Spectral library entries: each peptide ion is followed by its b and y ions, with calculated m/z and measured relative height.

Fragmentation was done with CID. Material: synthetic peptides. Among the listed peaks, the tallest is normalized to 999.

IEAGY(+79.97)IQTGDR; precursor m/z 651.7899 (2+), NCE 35
243.134 250 b2
290.146 10 y2
314.171 100 b3
347.167 130 y3
371.193 10 b4
448.215 280 y4
495.208 30 y8 2+
530.727 999 y9 2+
576.274 230 y5
595.248 110 y10 2+
614.222 220 b5
689.358 300 y6
727.306 120 b6
855.365 150 b7
932.387 120 y7
956.412 60 b8
989.409 410 y8
1013.434 20 b9
1060.446 969 y9
1128.461 50 b10
1189.489 10 y10

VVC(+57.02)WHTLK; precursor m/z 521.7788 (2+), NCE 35
199.144 150 b2
260.197 40 y2
359.175 130 b3
361.245 130 y3
422.710 779 y6 2+
472.245 330 y7 2+
498.303 120 y4
545.254 20 b4
682.313 80 b5
684.383 310 y5
783.361 50 b6
844.413 999 y6
896.445 90 b7
943.482 30 y7

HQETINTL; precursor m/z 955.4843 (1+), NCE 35
266.125 20 b2
347.193 30 y3
395.167 210 b3
460.277 20 y4
496.215 190 b4
561.324 10 y5
609.299 919 b5
690.367 110 y6
723.342 999 b6
818.425 280 y7
824.390 889 b7

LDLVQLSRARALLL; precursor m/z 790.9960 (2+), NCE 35
342.202 10 b3
576.846 40 b10 2+
585.408 10 y5
612.365 10 b11 2+
620.398 60 y11 2+
656.445 20 y6
668.907 40 b12 2+
676.940 999 y12 2+
682.413 10 b6
725.449 80 b13 2+
734.454 250 y13 2+
769.445 20 b7
925.547 10 b8
996.584 20 b9
1352.874 30 y12

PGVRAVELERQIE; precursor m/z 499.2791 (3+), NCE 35
148.060 40 y1
241.148 10 b5 2+
261.145 20 y2
290.682 50 b6 2+
355.203 150 b7 2+
394.219 20 y6 2+
410.251 30 b4
411.745 90 b8 2+
458.740 10 y7 2+
476.267 70 b9 2+
481.288 120 b5
545.304 80 y4
554.317 90 b10 2+
580.357 50 b6
618.346 549 b11 2+
621.844 10 y10 2+
671.378 70 y11 2+
674.888 999 b12 2+
699.889 190 y12 2+
709.399 110 b7
787.431 70 y6
822.483 20 b8
916.473 20 y7